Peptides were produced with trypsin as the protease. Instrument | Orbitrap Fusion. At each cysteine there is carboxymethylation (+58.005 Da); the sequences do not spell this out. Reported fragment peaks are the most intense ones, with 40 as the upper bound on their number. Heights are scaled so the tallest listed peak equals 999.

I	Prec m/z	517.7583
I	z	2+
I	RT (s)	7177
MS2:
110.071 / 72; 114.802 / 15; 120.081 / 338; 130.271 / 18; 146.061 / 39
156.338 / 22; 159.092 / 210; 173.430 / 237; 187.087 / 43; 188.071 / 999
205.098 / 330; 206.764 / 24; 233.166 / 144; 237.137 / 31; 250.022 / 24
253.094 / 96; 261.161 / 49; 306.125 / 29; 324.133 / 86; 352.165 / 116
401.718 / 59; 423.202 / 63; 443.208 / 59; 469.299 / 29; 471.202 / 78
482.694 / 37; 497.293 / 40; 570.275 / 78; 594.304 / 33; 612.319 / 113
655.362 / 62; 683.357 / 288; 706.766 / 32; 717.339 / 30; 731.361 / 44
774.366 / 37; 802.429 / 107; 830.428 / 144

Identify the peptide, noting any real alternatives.
FLVHDAFW
P(correct): 0.98

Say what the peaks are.
immonium H 110.071; immonium F 120.081; immonium W 159.092; y(1)-H2O 187.087; y(1) 205.098; a(2) 233.166; internal VH 237.137; internal HD 253.094; b(2) 261.161; internal HDA 324.133; y(2) 352.165; y(3) 423.202; a(4) 469.299; internal HDAF 471.202; b(4) 497.293; b(5)-H2O 594.304; b(5) 612.319; a(6) 655.362; b(6) 683.357; y(6) 774.366; a(7) 802.429; b(7) 830.428

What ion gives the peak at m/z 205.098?
m/z 205.098: y(1), the last residue (W), charge 1+.

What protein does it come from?
Basement membrane-specific heparan sulfate proteoglycan core protein (Hspg2, Q05793), residues 589 to 596.

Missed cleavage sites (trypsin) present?
No missed sites.